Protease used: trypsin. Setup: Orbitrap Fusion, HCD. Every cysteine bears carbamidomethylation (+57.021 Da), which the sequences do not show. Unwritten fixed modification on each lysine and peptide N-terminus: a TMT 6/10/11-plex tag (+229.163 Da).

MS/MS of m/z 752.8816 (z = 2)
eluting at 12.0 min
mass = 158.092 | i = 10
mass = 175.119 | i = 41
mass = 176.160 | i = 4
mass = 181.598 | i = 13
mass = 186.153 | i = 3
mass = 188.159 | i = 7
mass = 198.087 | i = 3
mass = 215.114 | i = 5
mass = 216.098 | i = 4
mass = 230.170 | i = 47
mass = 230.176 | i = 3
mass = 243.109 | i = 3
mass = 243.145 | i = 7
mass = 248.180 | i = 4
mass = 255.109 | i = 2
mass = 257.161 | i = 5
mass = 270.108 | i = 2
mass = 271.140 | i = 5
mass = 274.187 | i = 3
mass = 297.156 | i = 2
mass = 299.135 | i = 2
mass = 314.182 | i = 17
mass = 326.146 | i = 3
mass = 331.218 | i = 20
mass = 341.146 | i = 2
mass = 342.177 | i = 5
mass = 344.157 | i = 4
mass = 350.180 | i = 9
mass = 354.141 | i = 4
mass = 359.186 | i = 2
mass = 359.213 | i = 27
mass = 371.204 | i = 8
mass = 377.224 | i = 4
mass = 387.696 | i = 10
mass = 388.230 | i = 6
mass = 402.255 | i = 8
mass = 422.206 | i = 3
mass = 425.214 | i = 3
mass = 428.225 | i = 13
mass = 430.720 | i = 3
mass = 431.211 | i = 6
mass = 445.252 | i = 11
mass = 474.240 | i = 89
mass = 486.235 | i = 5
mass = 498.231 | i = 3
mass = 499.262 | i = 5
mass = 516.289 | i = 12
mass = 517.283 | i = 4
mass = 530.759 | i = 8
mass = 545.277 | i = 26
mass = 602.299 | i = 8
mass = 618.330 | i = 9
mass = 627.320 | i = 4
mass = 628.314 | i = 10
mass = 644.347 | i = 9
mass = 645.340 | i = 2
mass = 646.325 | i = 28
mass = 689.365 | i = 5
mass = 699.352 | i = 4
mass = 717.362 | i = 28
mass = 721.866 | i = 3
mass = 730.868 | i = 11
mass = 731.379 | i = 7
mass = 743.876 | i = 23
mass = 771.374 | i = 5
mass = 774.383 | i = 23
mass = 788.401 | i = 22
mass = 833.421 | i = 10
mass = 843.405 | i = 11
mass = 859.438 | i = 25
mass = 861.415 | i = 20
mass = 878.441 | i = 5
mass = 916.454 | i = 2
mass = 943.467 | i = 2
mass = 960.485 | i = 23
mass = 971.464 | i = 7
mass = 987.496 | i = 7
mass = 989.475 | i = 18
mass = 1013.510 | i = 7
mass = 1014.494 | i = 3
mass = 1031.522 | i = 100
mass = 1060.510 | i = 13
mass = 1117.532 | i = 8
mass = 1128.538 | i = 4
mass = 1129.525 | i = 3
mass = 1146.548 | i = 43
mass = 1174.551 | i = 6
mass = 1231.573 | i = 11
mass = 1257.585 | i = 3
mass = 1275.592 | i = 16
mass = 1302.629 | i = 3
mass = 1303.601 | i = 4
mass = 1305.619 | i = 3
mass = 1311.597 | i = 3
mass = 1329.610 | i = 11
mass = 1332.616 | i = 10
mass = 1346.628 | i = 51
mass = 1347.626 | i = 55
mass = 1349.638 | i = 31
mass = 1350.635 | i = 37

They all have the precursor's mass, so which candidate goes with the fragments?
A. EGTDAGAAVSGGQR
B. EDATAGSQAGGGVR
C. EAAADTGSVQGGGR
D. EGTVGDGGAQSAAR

EDATAGSQAGGGVR, choice B. The matched b and y ions number 5 for A, 24 for B, 8 for C and 8 for D.

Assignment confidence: 0.99
Explained peaks: 1031.522 (y12+); 474.240 (b2+); 230.170 (tag ion); 1146.548 (y13+); 175.119 (y1+); 646.325 (b4+); 717.362 (b5+); 359.213 (b1+); 545.277 (b3+); 859.438 (y10+); 960.485 (y11+); 774.383 (b6+); 743.876 (parent-H2O++); 788.401 (y9+); 331.218 (a1+); 861.415 (b7+); 989.475 (b8+); 314.182 (y3-NH3+); 1060.510 (b9+); 428.225 (y5-NH3+); 516.289 (y6+); 1231.573 (b12+); 843.405 (b7-H2O+); 445.252 (y5+); 158.092 (y1-NH3+); 833.421 (a7+); 628.314 (b4-H2O+); 644.347 (y7+); 618.330 (a4+); 371.204 (y4-NH3+); 1117.532 (b10+); 971.464 (b8-H2O+); 731.379 (y8+); 1013.510 (y12-H2O+); 1174.551 (b11+); 388.230 (y4+); 689.365 (a5+); 271.140 (GGGV internal); 499.262 (y6-NH3+); 257.161 (y2-NH3+); 771.374 (y9-NH3+); 699.352 (b5-H2O+); 344.157 (AGSQ internal); 517.283 (a3+); 1128.538 (y13-H2O+); 216.098 (SQ internal); 627.320 (y7-NH3+); 1129.525 (y13-NH3+); 243.109 (AGGG internal); 198.087 (SQ-H2O internal); 274.187 (y2+); 1014.494 (y12-NH3+); 943.467 (y11-NH3+)